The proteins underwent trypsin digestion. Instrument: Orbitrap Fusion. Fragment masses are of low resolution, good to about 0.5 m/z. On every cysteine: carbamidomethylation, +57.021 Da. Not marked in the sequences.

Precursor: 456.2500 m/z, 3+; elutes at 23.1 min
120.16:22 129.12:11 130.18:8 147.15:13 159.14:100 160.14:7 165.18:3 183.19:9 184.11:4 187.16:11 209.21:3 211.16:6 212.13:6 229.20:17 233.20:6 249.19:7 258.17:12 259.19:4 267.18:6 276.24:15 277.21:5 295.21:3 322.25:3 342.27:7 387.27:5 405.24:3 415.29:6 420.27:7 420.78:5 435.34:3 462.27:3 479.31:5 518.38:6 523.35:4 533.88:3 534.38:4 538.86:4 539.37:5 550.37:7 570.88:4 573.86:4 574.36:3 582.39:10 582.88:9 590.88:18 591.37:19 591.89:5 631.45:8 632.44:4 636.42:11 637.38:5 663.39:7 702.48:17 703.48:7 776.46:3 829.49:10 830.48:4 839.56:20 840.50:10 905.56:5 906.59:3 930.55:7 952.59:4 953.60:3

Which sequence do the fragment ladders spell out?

In neutral form, the 3+ precursor at m/z 456.2500 has a mass of 1365.728 Da.

Reading the y ions from the C-terminus, with water plus a proton (19.018) as the start:
y1 147.15: +128.13 = K/Q
y2 276.24: +129.09 = E
y3 405.24: +129.00 = E
y4 518.38: +113.14 = L/I
y5 631.45: +113.07 = L/I
y6 702.48: +71.03 = A
y7 839.56: +137.08 = H
y8 952.59: +113.03 = L/I
Mass difference, last y ion to MH+: 414.15 = unidentified residues

b series from the N-terminal end, starting value H+ (1.007):
b 187.16: +186.15 = possibly W, or A + D, or E + G, or S + V (order not shown)
b 415.29: +228.13 = possibly D + L/I, or E + V, or M + P, or N + N (order not shown)

Together the steps give [186.15 Da][228.13 Da]LHALLEE(K/Q), with each open stretch written as its mass. Each L may be isoleucine.

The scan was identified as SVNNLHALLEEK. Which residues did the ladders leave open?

186.15: SV, 186.100 by calculation
228.13: NN, 228.086 by calculation
The whole peptide comes to 1365.725 Da, against 1365.728 measured.

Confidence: 0.99
Identified fragments: y1-H2O = 129.12, y1 = 147.15, a2 = 159.14, b2 = 187.16, y2-H2O = 258.17, y2 = 276.24, y3 = 405.24, b4 = 415.29, y7++ = 420.27, y4 = 518.38, y9++ = 533.88, y10++ = 590.88, y5 = 631.45, y5 M+1 = 632.44, y6 = 702.48, y6 M+1 = 703.48, y7 = 839.56, y7 M+1 = 840.50, y8 = 952.59, y8 M+1 = 953.60